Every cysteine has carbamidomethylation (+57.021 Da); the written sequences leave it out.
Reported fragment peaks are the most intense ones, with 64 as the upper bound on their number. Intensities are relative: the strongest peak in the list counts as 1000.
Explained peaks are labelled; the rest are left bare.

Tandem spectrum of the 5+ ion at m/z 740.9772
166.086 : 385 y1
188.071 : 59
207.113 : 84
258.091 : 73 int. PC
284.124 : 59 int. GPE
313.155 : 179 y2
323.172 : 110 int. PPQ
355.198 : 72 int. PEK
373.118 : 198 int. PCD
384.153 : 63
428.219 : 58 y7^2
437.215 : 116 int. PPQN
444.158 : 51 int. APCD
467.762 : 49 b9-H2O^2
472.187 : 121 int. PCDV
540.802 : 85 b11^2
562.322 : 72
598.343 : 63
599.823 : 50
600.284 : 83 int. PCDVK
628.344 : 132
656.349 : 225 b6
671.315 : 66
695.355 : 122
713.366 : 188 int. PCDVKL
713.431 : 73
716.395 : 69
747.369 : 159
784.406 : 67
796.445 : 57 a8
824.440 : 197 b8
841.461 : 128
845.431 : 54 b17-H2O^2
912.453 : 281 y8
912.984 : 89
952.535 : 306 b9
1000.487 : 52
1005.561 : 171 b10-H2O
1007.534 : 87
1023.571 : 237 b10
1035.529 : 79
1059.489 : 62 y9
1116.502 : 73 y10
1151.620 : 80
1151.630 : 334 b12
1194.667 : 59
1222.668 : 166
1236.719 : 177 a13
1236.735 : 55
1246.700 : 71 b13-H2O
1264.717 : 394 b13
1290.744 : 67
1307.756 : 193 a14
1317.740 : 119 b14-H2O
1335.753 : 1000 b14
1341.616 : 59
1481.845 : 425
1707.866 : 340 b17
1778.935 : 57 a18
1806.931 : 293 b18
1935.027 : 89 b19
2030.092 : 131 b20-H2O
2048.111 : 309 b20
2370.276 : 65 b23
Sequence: ENRKGAPAKAGAIAPCDVKLPPQNTGM[+15.9949]GPEKTSFF
Est. probability: 99%
Formula: C161H258N46O50S2; Share of listed intensity explained: 74%; Cleavages seen: 19 of 34; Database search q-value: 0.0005; Taxon: Caenorhabditis elegans; Measured neutral mass: 3699.850 Da; Residues whose order the peaks leave open: E1-A6, P7-A8, P15-D17, P21-Q23, N24-T25, P29-S33

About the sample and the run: The material is from Caenorhabditis elegans. Recorded for this sample: strain: syp-4::ha(ie29); gfp::cosa-1(meIs8); genotype: HA-tagged SYP-4, GFP-tagged COSA-1; material: meiotic nuclei from germline; time: young adult (48 hours after L1); medium: peptone-enriched nematode growth medium with E. coli OP50; treatment: bait: anti-HA antibody (SYP-4::HA); extract: anti-HA immunoprecipitation, in-gel digestion. enzyme=chymotrypsin.